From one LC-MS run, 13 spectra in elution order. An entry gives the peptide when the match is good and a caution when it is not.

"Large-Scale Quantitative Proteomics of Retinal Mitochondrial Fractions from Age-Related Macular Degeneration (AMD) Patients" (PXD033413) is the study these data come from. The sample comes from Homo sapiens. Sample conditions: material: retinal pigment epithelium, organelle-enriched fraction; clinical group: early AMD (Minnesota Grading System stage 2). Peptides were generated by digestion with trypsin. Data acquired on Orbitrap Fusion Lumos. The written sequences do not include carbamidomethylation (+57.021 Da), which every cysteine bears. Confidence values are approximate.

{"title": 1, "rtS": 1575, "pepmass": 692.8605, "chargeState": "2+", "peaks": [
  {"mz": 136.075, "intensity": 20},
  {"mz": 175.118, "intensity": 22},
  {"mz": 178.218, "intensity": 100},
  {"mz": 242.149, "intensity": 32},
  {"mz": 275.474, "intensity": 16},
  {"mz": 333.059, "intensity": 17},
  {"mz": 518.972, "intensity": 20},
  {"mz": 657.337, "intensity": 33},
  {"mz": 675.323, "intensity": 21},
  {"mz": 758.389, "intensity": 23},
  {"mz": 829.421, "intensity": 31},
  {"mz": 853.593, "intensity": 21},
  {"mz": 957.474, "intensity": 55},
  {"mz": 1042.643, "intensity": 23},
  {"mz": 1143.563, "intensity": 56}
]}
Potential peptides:
1) LQSVQATGPSSPGR (confidence 0.90)
Matched intensity: 51%
Organism: Homo sapiens
Fragment assignments: 175.118 = y1, 242.149 = b2, 657.337 = y7, 758.389 = y8, 829.421 = y9, 957.474 = y10, 1143.563 = y12

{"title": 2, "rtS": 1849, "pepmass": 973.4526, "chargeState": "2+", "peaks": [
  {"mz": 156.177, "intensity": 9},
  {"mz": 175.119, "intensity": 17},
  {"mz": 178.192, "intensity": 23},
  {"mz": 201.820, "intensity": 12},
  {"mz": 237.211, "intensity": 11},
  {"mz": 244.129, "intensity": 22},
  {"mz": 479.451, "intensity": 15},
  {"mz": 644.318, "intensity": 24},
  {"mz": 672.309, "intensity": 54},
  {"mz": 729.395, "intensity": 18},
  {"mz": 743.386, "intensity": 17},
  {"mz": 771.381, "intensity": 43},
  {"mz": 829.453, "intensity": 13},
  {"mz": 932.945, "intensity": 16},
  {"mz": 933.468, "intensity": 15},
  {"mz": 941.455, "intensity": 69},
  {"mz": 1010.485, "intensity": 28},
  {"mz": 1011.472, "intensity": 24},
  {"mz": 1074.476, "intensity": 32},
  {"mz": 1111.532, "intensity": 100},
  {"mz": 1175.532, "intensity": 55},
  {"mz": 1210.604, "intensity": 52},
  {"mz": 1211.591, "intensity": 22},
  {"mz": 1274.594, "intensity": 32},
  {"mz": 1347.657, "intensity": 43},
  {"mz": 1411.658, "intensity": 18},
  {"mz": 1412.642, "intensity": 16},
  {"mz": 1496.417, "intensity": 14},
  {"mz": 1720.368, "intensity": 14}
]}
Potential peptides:
1) SGVYQHVTGEM(ox)MGGHAIR (confidence 0.45)
2) SGVYQHVTGEMM(ox)GGHAIR (confidence 0.45)
Too few site-determining ions to place the modification firmly.
Organism: Homo sapiens
Fragment assignments under the best match: 175.119 = y1, 244.129 = b3, 644.318 = a6, 672.309 = b6, 743.386 = a7, 771.381 = b7, 941.455 = precursor-CH4SO^2+, 1010.485 = y10-CH4SO, 1074.476 = y10, 1111.532 = y11-CH4SO, 1175.532 = y11, 1210.604 = y12-CH4SO, 1274.594 = y12, 1347.657 = y13-CH4SO, 1411.658 = y13

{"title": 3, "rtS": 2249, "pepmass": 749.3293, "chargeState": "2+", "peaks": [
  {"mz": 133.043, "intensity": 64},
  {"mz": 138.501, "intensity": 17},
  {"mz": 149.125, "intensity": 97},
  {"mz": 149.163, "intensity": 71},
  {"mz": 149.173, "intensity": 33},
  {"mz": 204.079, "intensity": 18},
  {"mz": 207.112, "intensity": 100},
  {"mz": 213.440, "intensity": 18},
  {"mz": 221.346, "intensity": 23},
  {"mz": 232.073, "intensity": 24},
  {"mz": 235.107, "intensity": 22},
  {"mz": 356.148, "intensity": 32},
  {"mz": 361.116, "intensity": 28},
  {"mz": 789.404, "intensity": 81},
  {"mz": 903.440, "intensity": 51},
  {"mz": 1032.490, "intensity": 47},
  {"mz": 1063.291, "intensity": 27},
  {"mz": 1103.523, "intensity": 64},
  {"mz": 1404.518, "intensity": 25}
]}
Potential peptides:
1) SFCAENPEETVSK (confidence 0.90)
Matched intensity: 63%
Organism: Homo sapiens
Fragment assignments: 133.043 = immonium C(cam), 204.079 = internal CA-CO, 207.112 = a2, 232.073 = internal CA, 235.107 = b2, 356.148 = internal PEE, 361.116 = internal CAE, 789.404 = y7, 903.440 = y8, 1032.490 = y9, 1103.523 = y10

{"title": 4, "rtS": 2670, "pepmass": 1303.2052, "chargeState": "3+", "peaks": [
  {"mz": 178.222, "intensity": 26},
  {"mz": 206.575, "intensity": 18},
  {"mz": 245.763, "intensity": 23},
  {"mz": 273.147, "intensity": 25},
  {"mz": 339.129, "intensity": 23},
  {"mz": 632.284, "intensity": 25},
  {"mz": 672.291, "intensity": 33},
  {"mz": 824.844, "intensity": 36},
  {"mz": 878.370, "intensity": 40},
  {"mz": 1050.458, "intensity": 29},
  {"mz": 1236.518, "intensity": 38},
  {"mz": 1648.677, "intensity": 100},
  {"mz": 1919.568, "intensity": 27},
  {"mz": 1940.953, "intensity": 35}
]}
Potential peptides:
1) GDQKENPGGQEDVAEAESTGEMPGEEGETAGEGETEEK (confidence 0.60)
2) something unlisted (confidence 0.40)
Fragment assignments: 672.291 = b6, 824.844 = y16^2+, 878.370 = y8, 1050.458 = y10, 1236.518 = y12, 1648.677 = y16

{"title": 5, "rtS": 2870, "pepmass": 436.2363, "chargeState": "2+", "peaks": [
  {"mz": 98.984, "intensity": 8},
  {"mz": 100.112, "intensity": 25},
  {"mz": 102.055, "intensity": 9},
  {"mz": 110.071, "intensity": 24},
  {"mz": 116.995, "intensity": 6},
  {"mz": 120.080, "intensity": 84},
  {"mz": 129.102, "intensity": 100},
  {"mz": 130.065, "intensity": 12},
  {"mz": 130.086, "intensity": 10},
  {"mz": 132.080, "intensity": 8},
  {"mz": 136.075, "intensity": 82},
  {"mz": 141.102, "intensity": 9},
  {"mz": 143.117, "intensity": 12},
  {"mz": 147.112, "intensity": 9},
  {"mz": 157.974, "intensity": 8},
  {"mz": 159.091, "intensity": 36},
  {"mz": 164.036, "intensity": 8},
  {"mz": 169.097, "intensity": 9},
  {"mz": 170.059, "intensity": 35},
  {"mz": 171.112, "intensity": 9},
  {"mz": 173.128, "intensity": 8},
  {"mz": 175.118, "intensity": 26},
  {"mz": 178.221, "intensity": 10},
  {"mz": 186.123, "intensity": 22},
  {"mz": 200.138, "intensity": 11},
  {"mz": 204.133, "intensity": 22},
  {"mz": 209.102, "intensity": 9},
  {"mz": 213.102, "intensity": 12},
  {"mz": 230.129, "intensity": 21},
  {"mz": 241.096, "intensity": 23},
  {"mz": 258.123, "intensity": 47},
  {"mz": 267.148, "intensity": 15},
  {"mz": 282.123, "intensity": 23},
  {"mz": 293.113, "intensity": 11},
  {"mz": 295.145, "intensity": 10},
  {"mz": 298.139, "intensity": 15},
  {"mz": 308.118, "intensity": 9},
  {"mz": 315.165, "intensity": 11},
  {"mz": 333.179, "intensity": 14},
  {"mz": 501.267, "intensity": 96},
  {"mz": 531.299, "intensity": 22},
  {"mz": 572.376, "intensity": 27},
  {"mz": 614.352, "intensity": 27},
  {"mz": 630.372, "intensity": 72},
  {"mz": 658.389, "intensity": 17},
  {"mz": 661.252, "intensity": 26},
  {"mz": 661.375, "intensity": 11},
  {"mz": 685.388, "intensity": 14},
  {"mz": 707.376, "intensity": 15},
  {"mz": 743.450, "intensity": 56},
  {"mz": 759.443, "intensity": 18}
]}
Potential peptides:
1) WAIPAEGK (confidence 0.99)
Matched intensity: 37%
Organism: Homo sapiens
Fragment assignments: 102.055 = immonium E, 129.102 = y1-H2O, 130.086 = y1-NH3, 147.112 = y1, 159.091 = immonium W, 186.123 = y2-H2O, 204.133 = y2, 230.129 = a2, 258.123 = b2, 298.139 = internal PAE, 315.165 = y3-H2O, 333.179 = y3, 501.267 = y5, 614.352 = y6, 685.388 = y7

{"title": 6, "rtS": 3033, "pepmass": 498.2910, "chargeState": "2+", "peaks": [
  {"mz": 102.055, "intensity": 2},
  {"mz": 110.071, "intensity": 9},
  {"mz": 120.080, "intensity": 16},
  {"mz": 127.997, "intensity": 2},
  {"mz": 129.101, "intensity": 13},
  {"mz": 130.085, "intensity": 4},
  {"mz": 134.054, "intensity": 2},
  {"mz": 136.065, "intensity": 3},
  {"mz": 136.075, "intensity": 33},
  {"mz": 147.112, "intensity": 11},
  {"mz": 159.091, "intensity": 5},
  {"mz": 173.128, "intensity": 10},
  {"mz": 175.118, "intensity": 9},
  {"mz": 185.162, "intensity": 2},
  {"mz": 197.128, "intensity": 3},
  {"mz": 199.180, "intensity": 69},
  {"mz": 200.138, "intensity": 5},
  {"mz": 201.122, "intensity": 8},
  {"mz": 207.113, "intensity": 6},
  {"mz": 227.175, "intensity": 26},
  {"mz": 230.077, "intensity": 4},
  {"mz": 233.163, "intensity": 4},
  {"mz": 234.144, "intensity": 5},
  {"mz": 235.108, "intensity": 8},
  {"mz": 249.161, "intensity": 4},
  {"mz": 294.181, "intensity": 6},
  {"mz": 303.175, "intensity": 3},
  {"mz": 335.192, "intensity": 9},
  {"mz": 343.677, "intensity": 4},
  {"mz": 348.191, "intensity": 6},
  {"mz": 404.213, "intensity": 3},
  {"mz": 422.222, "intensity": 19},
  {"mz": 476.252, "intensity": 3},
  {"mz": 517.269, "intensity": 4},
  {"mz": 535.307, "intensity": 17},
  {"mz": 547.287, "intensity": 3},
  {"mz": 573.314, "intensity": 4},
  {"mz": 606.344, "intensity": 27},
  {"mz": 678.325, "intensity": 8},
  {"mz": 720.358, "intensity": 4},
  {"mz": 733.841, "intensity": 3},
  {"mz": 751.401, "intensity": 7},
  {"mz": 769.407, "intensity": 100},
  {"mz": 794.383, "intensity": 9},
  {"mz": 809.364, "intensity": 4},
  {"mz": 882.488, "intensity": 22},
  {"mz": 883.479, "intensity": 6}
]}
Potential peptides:
1) ILYALSTSK (confidence 0.99)
Matched intensity: 75%
Organism: Homo sapiens
Fragment assignments: 129.101 = y1-H2O, 130.085 = y1-NH3, 136.075 = immonium Y, 147.112 = y1, 173.128 = internal LS-CO, 199.180 = a2, 201.122 = internal LS, 207.113 = internal YA-CO, 227.175 = b2, 234.144 = y2, 235.108 = internal YA, 335.192 = y3, 348.191 = internal LYA, 404.213 = y4-H2O, 422.222 = y4, 535.307 = y5, 606.344 = y6, 751.401 = y7-H2O, 769.407 = y7, 882.488 = y8

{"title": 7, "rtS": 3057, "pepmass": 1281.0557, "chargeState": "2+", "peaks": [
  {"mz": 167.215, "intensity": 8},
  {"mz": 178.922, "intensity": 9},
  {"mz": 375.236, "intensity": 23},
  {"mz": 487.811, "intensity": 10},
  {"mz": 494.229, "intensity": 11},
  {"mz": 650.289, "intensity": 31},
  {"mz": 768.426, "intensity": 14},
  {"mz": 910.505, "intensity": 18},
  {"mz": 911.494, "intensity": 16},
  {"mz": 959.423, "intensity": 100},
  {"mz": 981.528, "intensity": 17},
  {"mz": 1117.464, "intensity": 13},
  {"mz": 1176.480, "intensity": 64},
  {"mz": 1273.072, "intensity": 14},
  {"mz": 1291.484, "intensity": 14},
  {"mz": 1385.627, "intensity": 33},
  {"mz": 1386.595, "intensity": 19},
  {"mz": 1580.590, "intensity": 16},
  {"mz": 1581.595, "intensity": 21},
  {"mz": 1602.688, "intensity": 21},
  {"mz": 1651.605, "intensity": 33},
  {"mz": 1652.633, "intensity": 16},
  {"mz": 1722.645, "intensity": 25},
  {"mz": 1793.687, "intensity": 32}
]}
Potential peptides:
1) KLSPENVAAACEDGCPPDCDSLR (confidence 0.90)
Matched intensity: 80%
Organism: Homo sapiens
Fragment assignments: 375.236 = y3, 650.289 = y5, 768.426 = b7, 910.505 = b9, 959.423 = y8, 981.528 = b10, 1176.480 = y10, 1291.484 = y11, 1385.627 = b13, 1580.590 = y13, 1581.595 = y13 isotope, 1602.688 = b15, 1651.605 = y14, 1722.645 = y15, 1793.687 = y16

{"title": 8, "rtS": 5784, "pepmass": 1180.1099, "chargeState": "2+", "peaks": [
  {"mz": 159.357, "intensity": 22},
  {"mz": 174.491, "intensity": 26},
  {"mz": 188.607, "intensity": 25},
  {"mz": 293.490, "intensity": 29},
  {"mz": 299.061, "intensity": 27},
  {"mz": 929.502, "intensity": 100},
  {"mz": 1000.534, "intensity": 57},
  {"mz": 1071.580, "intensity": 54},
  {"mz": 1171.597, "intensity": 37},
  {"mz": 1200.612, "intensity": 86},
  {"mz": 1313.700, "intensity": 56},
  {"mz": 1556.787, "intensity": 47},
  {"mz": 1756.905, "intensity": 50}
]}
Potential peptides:
1) VTECLSLDKLEAAPSEAALVSR (confidence 0.60)
2) something unlisted (confidence 0.40)
Fragment assignments: 929.502 = y9, 1000.534 = y10, 1071.580 = y11, 1171.597 = precursor-NH3^2+, 1200.612 = y12, 1313.700 = y13

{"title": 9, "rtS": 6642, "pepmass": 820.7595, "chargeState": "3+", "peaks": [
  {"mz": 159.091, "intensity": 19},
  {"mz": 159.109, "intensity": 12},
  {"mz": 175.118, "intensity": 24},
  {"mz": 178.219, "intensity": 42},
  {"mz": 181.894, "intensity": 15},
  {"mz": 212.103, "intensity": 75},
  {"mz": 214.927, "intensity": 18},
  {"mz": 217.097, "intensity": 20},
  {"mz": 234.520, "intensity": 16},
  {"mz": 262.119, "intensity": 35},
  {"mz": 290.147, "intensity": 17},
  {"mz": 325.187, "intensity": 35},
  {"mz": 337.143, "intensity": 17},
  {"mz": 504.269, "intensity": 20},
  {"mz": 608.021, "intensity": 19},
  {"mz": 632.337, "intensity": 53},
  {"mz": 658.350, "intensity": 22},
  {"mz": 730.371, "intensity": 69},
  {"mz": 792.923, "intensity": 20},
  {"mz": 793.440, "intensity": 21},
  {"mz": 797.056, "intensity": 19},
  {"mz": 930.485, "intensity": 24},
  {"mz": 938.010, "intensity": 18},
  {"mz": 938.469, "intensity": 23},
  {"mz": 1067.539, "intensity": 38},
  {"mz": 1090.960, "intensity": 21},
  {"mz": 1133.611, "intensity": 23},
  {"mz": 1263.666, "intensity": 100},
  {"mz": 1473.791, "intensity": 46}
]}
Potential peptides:
1) FNPNISWQPIPVHTVPITEDR (confidence 0.90)
Matched intensity: 63%
Organism: Homo sapiens
Fragment assignments: 159.091 = immonium W, 175.118 = y1, 212.103 = internal NP, 262.119 = b2, 290.147 = y2, 325.187 = internal PNI, 632.337 = y11^2+, 730.371 = y6, 792.923 = y14-NH3^2+, 930.485 = y8, 1067.539 = y9, 1263.666 = y11, 1473.791 = y13

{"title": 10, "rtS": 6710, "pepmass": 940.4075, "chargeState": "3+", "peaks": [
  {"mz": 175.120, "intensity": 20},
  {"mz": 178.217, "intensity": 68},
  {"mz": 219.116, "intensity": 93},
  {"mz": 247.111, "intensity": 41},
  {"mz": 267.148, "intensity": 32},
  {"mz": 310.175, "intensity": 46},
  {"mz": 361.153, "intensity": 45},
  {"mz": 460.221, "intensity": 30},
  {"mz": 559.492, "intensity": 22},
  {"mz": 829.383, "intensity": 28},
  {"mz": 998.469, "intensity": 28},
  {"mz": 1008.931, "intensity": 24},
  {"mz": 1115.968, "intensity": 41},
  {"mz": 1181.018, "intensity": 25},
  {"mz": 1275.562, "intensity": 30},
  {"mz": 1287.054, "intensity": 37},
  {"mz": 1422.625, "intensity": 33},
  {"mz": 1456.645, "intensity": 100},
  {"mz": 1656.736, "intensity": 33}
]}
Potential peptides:
1) M(ox)VNVEDVAECPHFSSFADELTDYK (confidence 0.90)
Matched intensity: 58%
Organism: Homo sapiens
Fragment assignments: 219.116 = a2, 247.111 = b2, 310.175 = y2, 361.153 = b3, 460.221 = b4, 1008.931 = y17^2+, 1115.968 = y19^2+, 1275.562 = y11, 1287.054 = y22^2+, 1422.625 = y12, 1656.736 = y14

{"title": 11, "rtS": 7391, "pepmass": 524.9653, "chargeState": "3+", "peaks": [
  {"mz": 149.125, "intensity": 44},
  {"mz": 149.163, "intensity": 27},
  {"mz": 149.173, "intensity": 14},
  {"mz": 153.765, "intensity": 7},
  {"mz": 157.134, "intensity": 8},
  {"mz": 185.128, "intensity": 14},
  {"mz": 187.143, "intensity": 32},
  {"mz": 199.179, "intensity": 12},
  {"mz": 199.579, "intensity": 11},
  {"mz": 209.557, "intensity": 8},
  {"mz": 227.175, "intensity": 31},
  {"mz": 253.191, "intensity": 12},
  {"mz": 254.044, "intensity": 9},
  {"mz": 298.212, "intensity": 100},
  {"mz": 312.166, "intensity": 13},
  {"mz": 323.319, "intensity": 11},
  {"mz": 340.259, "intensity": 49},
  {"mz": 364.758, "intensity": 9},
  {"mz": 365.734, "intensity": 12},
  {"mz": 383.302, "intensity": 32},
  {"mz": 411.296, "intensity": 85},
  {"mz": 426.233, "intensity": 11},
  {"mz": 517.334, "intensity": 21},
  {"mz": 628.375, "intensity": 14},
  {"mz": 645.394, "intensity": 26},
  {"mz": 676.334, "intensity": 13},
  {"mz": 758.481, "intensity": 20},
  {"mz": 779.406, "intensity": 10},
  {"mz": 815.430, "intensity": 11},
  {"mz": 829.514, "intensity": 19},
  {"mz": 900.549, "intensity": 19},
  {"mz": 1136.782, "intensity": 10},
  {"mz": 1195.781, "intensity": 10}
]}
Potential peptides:
1) TLTDELAALQITGVK (confidence 0.90)
Matched intensity: 21%
Organism: Homo sapiens
Fragment assignments: 187.143 = a2, 517.334 = y5, 628.375 = y6-NH3, 645.394 = y6, 758.481 = y7, 829.514 = y8, 900.549 = y9

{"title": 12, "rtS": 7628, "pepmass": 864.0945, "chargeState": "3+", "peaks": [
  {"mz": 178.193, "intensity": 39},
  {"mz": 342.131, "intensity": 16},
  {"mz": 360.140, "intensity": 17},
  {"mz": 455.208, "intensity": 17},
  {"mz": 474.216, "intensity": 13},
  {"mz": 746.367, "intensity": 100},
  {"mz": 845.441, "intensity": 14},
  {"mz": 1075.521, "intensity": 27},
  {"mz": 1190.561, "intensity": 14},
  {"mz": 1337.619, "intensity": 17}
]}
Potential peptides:
1) ETELVVVDTPGIFDTEVPNAETSK (confidence 0.90)
Matched intensity: 81%
Organism: Homo sapiens
Fragment assignments: 342.131 = b3-H2O, 360.140 = b3, 455.208 = b4-H2O, 746.367 = y7, 845.441 = y8, 1075.521 = y10, 1190.561 = y11, 1337.619 = y12

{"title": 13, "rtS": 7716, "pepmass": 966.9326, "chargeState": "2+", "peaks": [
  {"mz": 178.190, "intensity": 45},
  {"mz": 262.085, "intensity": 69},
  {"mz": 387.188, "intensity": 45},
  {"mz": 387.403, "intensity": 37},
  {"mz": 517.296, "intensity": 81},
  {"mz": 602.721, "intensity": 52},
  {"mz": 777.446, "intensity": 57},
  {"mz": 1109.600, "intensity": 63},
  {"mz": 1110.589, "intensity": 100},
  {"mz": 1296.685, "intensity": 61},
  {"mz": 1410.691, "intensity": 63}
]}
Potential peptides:
1) TCCTDWGQFFLIQEK (confidence 0.90)
Matched intensity: 56%
Organism: Homo sapiens
Fragment assignments: 262.085 = b2, 387.188 = y3-NH3, 517.296 = y4, 777.446 = y6, 1109.600 = y9, 1410.691 = y11